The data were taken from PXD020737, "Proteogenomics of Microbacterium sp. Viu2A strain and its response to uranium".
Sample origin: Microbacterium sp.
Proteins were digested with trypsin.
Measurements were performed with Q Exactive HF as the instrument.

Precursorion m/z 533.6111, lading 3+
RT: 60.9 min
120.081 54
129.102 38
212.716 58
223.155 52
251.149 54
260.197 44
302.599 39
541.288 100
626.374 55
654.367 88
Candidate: TRPWIPGTADEDLK
Assignment confidence: low
Neutral mass: 1597.811 Da
Peak identities: {"260.20": "y2", "541.29": "b4", "654.37": "b5", "129.10": "y1-H2O", "626.37": "a5"}